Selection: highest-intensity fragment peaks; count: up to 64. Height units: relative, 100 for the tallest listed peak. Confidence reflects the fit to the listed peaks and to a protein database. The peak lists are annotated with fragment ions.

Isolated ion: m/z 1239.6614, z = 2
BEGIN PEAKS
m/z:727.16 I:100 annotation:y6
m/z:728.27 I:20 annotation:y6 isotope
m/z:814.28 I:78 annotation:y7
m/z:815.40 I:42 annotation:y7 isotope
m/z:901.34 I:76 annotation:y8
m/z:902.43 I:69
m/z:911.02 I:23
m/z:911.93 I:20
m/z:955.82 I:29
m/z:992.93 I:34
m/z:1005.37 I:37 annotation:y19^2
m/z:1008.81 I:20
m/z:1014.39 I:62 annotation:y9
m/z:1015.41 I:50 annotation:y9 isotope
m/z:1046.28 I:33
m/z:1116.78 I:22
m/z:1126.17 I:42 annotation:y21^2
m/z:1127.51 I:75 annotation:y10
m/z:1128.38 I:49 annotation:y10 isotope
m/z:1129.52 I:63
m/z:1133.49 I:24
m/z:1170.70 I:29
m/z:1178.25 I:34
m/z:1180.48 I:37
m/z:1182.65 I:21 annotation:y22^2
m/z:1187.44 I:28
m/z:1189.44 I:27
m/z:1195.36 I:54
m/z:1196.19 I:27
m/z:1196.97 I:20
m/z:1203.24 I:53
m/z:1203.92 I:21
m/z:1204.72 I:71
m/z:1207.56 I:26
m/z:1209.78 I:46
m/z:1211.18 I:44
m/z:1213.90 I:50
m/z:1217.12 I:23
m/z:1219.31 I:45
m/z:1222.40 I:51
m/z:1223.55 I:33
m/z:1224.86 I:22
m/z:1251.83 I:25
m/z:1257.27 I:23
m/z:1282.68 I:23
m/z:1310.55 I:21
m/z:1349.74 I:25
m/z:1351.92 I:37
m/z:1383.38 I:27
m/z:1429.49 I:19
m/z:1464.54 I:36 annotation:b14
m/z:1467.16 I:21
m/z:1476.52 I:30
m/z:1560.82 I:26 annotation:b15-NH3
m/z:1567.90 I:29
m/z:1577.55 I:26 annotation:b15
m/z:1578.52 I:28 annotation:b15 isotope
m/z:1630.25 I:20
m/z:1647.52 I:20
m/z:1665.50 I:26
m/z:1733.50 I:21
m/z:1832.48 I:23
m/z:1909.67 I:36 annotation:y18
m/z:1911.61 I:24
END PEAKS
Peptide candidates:
1. NILEVGPENASQVILSSPVLNER (90%)
Modifications: none
Formula: C107H180N30O37
Explained intensity: 35%
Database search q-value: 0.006
Measured neutral mass: 2477.308 Da

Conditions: Enzyme: trypsin. Fragmentation method: CID. The fragment scans are low resolution (about ±0.5 m/z).